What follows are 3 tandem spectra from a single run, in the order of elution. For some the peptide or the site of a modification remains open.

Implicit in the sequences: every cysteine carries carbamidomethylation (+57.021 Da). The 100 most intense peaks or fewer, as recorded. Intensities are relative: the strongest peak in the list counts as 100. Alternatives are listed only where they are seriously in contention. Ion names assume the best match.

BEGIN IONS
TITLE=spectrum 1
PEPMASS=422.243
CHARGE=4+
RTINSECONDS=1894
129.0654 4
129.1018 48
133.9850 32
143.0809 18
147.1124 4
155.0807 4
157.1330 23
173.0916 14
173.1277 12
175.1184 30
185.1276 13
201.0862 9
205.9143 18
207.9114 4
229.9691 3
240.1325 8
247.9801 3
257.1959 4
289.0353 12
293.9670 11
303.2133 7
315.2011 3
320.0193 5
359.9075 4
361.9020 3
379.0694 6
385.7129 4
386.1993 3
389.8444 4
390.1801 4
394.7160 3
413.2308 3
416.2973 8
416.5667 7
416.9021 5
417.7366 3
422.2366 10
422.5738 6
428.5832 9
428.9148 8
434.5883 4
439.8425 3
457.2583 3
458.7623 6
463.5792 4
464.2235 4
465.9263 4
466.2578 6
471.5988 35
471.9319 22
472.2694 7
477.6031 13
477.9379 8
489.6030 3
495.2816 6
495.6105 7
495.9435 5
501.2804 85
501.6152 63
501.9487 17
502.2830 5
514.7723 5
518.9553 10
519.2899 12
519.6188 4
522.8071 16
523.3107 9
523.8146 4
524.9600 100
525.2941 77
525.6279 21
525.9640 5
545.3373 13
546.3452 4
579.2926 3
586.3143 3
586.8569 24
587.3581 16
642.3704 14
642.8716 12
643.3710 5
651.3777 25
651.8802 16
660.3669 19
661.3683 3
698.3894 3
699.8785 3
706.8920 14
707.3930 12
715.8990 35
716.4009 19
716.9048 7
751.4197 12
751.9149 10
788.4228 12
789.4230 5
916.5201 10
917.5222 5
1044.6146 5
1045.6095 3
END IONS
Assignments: no ion series assigned
Top hit: not identified

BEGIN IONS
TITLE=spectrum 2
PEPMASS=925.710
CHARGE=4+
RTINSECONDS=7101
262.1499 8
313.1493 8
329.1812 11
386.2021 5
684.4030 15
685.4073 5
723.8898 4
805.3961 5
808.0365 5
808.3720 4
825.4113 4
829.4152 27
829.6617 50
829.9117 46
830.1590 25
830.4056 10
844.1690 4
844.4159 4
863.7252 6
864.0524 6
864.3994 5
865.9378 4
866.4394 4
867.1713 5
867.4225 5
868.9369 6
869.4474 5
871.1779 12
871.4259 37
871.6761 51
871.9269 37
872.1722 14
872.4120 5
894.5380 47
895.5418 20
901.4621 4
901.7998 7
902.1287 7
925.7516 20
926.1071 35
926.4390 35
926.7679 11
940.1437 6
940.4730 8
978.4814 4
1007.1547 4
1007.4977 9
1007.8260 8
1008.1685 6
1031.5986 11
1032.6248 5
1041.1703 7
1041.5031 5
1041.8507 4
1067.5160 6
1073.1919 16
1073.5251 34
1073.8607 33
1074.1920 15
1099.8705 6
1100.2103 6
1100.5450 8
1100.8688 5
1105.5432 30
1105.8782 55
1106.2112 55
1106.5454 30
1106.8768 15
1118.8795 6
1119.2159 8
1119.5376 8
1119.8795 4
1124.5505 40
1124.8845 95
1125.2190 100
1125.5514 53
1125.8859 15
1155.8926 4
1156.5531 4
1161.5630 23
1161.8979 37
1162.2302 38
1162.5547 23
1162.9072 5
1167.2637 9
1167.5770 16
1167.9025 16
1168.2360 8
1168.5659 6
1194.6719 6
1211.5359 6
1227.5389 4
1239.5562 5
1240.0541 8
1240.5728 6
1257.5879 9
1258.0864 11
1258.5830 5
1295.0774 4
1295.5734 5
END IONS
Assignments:
| m/z | ion |
|---|---|
| 1125.2190 | y29^3 M+2 |
| 1124.8845 | y29^3 M+1 |
| 1106.2112 | y28^3 M+2 |
| 1105.8782 | y28^3 M+1 |
| 1125.5514 | y29^3 M+3 |
| 894.5380 | y8 |
| 1124.5505 | y29^3 |
| 1073.5251 | y27^3 M+1 |
| 1073.8607 | y27^3 M+2 |
| 1105.5432 | y28^3 |
| 1106.5454 | y28^3 M+3 |
| 895.5418 | y8 M+1 |
| 1073.1919 | y27^3 |
| 1074.1920 | y27^3 M+3 |
| 684.4030 | y6 |
| 1031.5986 | y9 |
| 329.1812 | b3 |
| 1007.4977 | y25^3 M+1 |
| 1007.8260 | y25^3 M+2 |
| 902.1287 | y22^3 M+2 |
| 901.7998 | y22^3 M+1 |
| 1194.6719 | y10 |
| 1240.5728 | b12-H2O |
| 868.9369 | y15^2 |
| 1008.1685 | y25^3 M+3 |
| 685.4073 | y6 M+1 |
| 386.2021 | b4 |
| 901.4621 | y22^3 |
| 1007.1547 | y25^3 |
Top hit: TVQGPPTSDDIFEREYKYGAHNYHPLPVALER
Estimated confidence: 99%
Bonds covered: 10 of 31 | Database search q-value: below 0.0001 | Taxon: Homo sapiens | Order taken from the database: T1-Q3, P6-T7, S8-D10, I11-K17, Y18-N22, P25-L26, P27-R32

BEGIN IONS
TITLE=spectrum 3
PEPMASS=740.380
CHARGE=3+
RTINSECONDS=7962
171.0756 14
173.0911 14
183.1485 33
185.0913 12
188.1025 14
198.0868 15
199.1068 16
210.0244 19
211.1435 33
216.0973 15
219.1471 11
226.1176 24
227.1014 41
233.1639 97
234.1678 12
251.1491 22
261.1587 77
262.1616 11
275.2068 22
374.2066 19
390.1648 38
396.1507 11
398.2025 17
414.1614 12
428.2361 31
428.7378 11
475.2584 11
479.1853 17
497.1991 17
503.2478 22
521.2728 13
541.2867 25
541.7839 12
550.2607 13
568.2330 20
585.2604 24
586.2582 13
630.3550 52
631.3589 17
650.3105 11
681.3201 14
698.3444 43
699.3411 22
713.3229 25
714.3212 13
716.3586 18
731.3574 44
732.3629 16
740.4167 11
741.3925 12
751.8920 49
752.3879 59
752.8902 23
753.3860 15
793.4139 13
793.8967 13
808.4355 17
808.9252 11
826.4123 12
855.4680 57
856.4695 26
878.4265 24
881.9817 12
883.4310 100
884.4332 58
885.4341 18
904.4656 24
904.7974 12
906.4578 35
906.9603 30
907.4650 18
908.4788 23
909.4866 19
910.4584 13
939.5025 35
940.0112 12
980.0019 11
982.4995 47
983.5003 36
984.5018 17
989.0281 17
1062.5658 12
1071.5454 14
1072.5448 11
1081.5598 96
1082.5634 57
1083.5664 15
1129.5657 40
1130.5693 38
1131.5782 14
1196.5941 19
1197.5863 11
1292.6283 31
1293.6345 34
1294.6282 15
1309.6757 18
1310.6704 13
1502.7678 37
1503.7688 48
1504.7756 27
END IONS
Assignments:
| m/z | ion |
|---|---|
| 233.1639 | a2 |
| 1081.5598 | y9 |
| 261.1587 | b2 |
| 1082.5634 | y9 M+1 |
| 855.4680 | y7 |
| 630.3550 | y5 |
| 731.3574 | int(PEYILD) |
| 390.1648 | int(PEY) |
| 906.4578 | y15^2 |
| 1293.6345 | y11-NH3 M+1 |
| 428.2361 | y7^2 |
| 1292.6283 | y11-NH3 |
| 906.9603 | y15^2 M+1 |
| 856.4695 | y7 M+1 |
| 541.2867 | y9^2 |
| 503.2478 | int(PEYI) |
| 1196.5941 | y10 |
| 907.4650 | y15^2 M+2 |
| 1309.6757 | y11 |
| 631.3589 | y5 M+1 |
| 732.3629 | int(PEYILD) M+1 |
| 1083.5664 | y9 M+2 |
| 1294.6282 | y11-NH3 M+2 |
| 793.4139 | y13^2 |
| 910.4584 | b7 |
| 1310.6704 | y11 M+1 |
| 234.1678 | a2 M+1 |
| 541.7839 | y9^2 M+1 |
| 428.7378 | y7^2 M+1 |
| 262.1616 | b2 M+1 |
| 650.3105 | int(PEPQPT) |
| 980.0019 | y16^2 |
Top hit: FLFPEYILDPEPQPTREK
Estimated confidence: 90%
Bonds covered: 8 of 17 | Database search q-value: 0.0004 | Taxon: Homo sapiens | Order taken from the database: F1-L2, P4-E5, Y6-I7, P10-E11, P12-Q13, P14-K18
Apparently also in the isolation window: QSGGTTALPLYFVGLYCDKK [z=3] - b2 216.0973, y2 275.2068, y4 550.2607, y5 713.3229, b8 716.3586, y6 826.4123, y7 883.4310, y8 982.4995, y9 1129.5657, y12 1502.7678

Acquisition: The study's record names Homo sapiens and Mus musculus. Digestion was done with trypsin. Instrument for these spectra: Q Exactive.